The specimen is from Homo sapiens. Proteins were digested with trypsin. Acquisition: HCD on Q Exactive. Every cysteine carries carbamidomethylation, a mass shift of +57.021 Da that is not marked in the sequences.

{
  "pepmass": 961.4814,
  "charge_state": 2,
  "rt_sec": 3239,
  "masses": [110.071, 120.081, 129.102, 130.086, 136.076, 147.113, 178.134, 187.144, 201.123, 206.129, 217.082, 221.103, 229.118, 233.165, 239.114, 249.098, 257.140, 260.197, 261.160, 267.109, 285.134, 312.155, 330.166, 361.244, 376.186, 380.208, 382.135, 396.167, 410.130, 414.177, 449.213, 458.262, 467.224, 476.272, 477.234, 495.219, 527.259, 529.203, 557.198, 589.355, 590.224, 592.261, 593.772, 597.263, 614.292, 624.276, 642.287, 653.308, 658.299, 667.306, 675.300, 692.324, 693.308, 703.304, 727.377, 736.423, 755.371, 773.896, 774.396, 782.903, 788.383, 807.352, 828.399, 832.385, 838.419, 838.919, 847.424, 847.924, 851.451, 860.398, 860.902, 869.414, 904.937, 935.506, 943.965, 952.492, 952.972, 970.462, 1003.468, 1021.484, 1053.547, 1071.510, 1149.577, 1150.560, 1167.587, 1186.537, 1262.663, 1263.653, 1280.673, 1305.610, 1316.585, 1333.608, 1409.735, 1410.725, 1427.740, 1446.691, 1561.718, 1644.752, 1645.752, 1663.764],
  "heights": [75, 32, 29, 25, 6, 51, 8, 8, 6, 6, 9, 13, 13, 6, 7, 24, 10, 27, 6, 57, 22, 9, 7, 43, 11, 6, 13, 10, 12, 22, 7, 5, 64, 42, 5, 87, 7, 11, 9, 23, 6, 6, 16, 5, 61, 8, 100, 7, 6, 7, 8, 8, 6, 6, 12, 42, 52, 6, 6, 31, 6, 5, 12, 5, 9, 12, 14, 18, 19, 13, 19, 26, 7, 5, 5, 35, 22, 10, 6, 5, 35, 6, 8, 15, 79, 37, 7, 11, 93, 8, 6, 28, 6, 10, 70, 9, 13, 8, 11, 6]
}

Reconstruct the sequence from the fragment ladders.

Precursor record: m/z 961.4814 | charge 2+ | neutral mass 1920.948 Da.

Stepping through the y ions from the C-terminus, beginning from water plus a proton (19.018):
y1 147.113: +128.095 = K
y2 260.197: +113.084 = L/I
y3 361.244: +101.047 = T
y4 476.272: +115.028 = D
y5 589.355: +113.083 = L/I
y6 736.423: +147.068 = F
y7 851.451: +115.028 = D
y8 952.492: +101.041 = T
y9 1053.547: +101.055 = T
y10 1167.587: +114.040 = N
y11 1280.673: +113.086 = L/I
y12 1427.740: +147.067 = F
Subtracting the last y ion from MH+: 494.22 = a gap of unknown composition

b ions read from the N-terminal end; the starting point is a proton (1.007):
b2 229.118: +228.111 = a mass that would fit D + L/I, or E + V, or M + P
b4 495.219: +266.101 = a mass that would fit E + H
b5 642.287: +147.068 = F
b6 755.371: +113.084 = L/I
b7 869.414: +114.043 = N
b8 970.462: +101.048 = T
b9 1071.510: +101.048 = T
b10 1186.537: +115.027 = D
b11 1333.608: +147.071 = F
b12 1446.691: +113.083 = L/I
b13 1561.718: +115.027 = D
How far from the last b ion to MH+ minus water? 342.23 = a gap of unknown composition

What the steps support is [gap 228.111][gap 266.101]FLNTTDFLDTLK; they leave the rest open. L = Leu or Ile.

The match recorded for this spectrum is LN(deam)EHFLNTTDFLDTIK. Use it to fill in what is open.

- LN(deam): calculated 228.111, observed 228.111
- EH: calculated 266.102, observed 266.101
Total: 1920.947 Da calculated, 1920.948 Da from the precursor.

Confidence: 99%
Ions assigned:
mz,ion
110.07,H immonium
120.08,F immonium
129.10,y_1-H2O
130.09,y_1-NH3
147.11,y_1
201.12,a_2
217.08,internal TD
229.12,b_2
233.17,internal FL-CO
239.11,internal EH-CO
249.10,internal EH-H2O
257.14,internal HF-CO
260.20,y_2
261.16,internal FL
267.11,internal EH
285.13,internal HF
330.17,a_3
361.24,y_3
376.19,internal DFL
382.14,internal N(deam)EH
396.17,internal EHF-H2O
414.18,internal EHF
458.26,y_4-H2O
467.22,a_4
476.27,y_4
477.23,internal TDFL
495.22,b_4
527.26,internal EHFL
529.20,internal N(deam)EHF
589.36,y_5
593.77,b_10++
614.29,a_5
624.28,b_5-H2O
642.29,b_5
658.30,b_11-H2O++
667.31,b_11++
727.38,a_6
736.42,y_6
755.37,b_6
773.90,y_13-H2O++
774.40,y_13-NH3++
782.90,y_13++
838.42,y_14-H2O++
838.92,y_14-NH3++
847.42,y_14++
847.92,y_14++ isotope
851.45,y_7
869.41,b_7
904.94,y_15++
952.49,y_8
952.97,parent-NH3++
970.46,b_8
1053.55,y_9
1071.51,b_9
1149.58,y_10-H2O
1150.56,y_10-NH3
1167.59,y_10
1186.54,b_10
1262.66,y_11-H2O
1263.65,y_11-NH3
1280.67,y_11
1305.61,a_11
1316.59,b_11-NH3
1333.61,b_11
1409.74,y_12-H2O
1410.73,y_12-NH3
1427.74,y_12
1446.69,b_12
1561.72,b_13
1644.75,b_14-H2O
1645.75,b_14-H2O isotope